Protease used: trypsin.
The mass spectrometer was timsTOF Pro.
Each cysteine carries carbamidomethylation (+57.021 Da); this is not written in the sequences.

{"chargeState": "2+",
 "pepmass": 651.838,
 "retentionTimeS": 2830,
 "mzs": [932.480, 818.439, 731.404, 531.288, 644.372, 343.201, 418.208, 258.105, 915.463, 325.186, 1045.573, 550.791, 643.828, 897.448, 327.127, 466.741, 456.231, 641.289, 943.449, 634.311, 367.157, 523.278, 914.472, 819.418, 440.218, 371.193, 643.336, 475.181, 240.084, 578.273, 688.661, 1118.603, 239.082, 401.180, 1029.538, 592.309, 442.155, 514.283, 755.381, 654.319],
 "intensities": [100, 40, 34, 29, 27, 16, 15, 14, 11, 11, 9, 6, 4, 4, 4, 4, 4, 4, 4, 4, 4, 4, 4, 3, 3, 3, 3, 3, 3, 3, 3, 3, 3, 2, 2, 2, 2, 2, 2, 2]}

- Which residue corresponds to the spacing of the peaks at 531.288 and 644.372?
  The gap amounts to 113.084; the matching residue is leucine or isoleucine (L/I) at residue mass 113.084.

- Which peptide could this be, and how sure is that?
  {"ADAINSSILNER": "near certain, 99%"}

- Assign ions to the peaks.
  - y(3), 418.208
- y(4), 531.288
- y(5), 644.372
- y(6), 731.404
- y(7), 818.439
- y(8), 932.480
- y(8)^2, 466.741
- y(9), 1045.573
- y(9)^2, 523.278
- b(3), 258.105
- b(4), 371.193
- y(3)-NH3, 401.180
- y(8)-H2O, 914.472
- y(8)-NH3, 915.463
- y(9)-H2O^2, 514.283
- b(7)-H2O, 641.289

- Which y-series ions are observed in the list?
  y3, y4, y5, y6, y7, y8 and y9.

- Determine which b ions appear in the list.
  b3 and b4.